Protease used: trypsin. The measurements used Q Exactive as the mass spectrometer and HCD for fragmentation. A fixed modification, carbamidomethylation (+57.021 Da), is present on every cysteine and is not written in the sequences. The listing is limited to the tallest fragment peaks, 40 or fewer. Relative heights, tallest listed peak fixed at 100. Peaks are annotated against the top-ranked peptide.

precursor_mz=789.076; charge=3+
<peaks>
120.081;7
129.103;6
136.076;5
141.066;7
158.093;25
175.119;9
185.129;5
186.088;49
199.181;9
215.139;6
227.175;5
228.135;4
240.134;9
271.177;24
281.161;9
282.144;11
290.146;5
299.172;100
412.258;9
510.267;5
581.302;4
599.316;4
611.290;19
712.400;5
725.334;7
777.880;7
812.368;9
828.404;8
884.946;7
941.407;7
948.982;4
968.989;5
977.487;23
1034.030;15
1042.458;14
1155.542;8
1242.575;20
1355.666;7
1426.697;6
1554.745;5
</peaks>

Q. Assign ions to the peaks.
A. b(3) = 299.172, b(2) = 186.088, a(2) = 158.093, a(3) = 271.177, y(20)²⁺ = 977.487, y(11) = 1242.575, y(5) = 611.290, y(21)²⁺ = 1034.030, y(9) = 1042.458, b(3)-NH3 = 282.144, LL-CO internal = 199.181, b(3)-H2O = 281.161, b(4) = 412.258, y(7) = 812.368, y(1) = 175.119, y(10) = 1155.542, y(16)²⁺ = 828.404, y(8) = 941.407, y(17)²⁺ = 884.946, y(12) = 1355.666, y(15)²⁺ = 777.880, y(6) = 725.334, y(13) = 1426.697, LT internal = 215.139, AL internal = 185.129, LL internal = 227.175, y(15) = 1554.745, y(2) = 290.146, y(19)²⁺ = 948.982, LGG internal = 228.135

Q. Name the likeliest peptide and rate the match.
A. NALLGGALTGAALSLTESNPSHDR
Probability: 99%

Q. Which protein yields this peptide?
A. Uncharacterized protein (AXG93_2587s1170, A0A176WSZ5), residues 102 to 125.

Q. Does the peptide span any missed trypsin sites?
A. None were missed.